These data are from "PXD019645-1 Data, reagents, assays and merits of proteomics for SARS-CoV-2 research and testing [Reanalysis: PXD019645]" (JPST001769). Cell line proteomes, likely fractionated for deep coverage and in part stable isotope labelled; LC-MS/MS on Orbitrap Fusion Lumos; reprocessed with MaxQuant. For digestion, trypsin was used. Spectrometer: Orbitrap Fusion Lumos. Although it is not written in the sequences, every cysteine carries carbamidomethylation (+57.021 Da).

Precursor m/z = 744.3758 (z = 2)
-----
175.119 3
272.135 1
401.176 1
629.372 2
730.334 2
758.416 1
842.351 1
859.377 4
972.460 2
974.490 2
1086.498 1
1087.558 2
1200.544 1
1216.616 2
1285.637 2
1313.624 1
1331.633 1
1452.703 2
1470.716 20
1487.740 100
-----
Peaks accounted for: 175.119 -> y1 +R | 629.372 -> y5 | 758.416 -> y6 +E | 974.490 -> y8 +SE | 1087.558 -> y9 +L | 1216.616 -> y10 +E | 1331.633 -> y11 +D | 272.135 -> b2 +RD | 401.176 -> b3 +E | 730.334 -> b6 +LSE | 859.377 -> b7 +E | 972.460 -> b8 +I | 1086.498 -> b9 +N | 1200.544 -> b10 +N | 1313.624 -> b11 +L | 842.351 -> b7-NH3 | 1285.637 -> a11 | 1487.740 -> precursor
Call: RDELSEEINNLR
Reliability: 98%
PTMs: none | Chemical formula: C60H102N20O24 | Intensity explained: 86% | Bonds covered: 10 of 11 | Order not shown by the fragments: S5-E6